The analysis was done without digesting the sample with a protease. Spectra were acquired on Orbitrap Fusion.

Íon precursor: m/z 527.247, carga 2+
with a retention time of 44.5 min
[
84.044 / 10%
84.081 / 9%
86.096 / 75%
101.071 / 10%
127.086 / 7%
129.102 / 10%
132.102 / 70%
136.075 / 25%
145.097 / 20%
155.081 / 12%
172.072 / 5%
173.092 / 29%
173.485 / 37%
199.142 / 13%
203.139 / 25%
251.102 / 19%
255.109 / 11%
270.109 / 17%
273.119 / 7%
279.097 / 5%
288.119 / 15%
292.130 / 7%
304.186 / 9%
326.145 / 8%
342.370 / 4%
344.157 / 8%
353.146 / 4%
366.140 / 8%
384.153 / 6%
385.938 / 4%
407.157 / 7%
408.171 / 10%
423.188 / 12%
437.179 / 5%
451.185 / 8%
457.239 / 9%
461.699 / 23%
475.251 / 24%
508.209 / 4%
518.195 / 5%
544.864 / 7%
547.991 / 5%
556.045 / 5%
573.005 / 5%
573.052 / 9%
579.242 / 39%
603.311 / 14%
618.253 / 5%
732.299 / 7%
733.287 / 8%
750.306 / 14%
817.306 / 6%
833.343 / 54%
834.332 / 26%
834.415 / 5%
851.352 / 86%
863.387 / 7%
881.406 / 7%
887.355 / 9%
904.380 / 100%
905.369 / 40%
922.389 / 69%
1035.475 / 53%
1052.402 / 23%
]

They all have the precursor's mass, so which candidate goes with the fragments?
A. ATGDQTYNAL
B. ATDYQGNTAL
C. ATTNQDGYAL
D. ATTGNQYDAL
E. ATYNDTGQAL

ATDYQGNTAL, labeled B. Looking at matched b and y ions, we get 6 for A, 13 for B, 6 for C, 6 for D and 6 for E.

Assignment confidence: 99%
Labelled peaks:
84.044	imm(Q-NH3)
86.096	imm(L/I)
101.071	imm(Q)
132.102	y1
136.075	imm(Y)
145.097	a2
155.081	b2-H2O
172.072	int(GN)
173.092	b2
203.139	y2
251.102	int(DY-CO)
255.109	int(GNT-H2O)
270.109	b3-H2O
273.119	int(GNT)
279.097	int(DY)
288.119	b3
292.130	int(YQ)
304.186	y3
344.157	int(GNTA)
407.157	int(DYQ)
423.188	a4
451.185	b4
457.239	y5-H2O
475.251	y5
579.242	b5
603.311	y6
618.253	b6-H2O
732.299	b7-H2O
750.306	b7
833.343	b8-H2O
834.332	b8-NH3
851.352	b8
863.387	y8-H2O
881.406	y8
904.380	b9-H2O
905.369	b9-NH3
922.389	b9